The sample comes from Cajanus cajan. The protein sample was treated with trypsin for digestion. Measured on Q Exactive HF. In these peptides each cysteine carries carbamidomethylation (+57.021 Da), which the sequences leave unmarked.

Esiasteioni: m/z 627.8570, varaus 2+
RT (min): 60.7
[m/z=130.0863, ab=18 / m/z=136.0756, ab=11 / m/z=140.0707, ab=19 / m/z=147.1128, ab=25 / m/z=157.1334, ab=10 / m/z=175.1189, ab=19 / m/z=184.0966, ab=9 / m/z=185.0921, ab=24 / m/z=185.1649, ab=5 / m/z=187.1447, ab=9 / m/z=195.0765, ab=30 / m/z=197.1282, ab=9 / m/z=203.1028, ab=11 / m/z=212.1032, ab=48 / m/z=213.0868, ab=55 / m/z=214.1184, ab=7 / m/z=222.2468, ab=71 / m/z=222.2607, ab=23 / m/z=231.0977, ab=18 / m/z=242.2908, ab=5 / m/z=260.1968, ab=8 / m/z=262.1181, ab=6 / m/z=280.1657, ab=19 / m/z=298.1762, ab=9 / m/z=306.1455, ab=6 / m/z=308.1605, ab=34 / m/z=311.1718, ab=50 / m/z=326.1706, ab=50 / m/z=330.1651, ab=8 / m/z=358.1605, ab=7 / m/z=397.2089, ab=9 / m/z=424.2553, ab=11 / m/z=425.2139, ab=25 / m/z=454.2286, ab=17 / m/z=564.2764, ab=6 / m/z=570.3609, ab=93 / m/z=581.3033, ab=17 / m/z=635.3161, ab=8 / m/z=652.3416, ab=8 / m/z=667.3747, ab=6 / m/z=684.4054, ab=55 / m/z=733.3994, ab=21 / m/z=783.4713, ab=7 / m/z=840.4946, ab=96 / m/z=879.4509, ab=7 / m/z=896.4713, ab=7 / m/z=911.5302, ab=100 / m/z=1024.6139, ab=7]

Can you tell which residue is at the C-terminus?
Lysine (K).

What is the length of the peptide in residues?
Residue count: 12.

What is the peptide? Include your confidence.
ETIAGVNPNVIK
Match probability: 99%

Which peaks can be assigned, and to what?
m/z 130.0863: y(1)-NH3
m/z 147.1128: y(1)
m/z 203.1028: a(2)
m/z 212.1032: internal-NP
m/z 213.0868: b(2)-H2O
m/z 214.1184: internal-VN
m/z 231.0977: b(2)
m/z 260.1968: y(2)
m/z 311.1718: internal-VNP
m/z 326.1706: b(3)-H2O
m/z 397.2089: b(4)-H2O
m/z 424.2553: internal-PNVI
m/z 425.2139: internal-VNPN
m/z 454.2286: b(5)-H2O
m/z 570.3609: y(5)
m/z 667.3747: y(6)-NH3
m/z 684.4054: y(6)
m/z 783.4713: y(7)
m/z 840.4946: y(8)
m/z 911.5302: y(9)
m/z 1024.6139: y(10)

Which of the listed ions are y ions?
y1, y2, y5, y6, y7, y8, y9 and y10.

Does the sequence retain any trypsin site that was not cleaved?
Zero missed sites.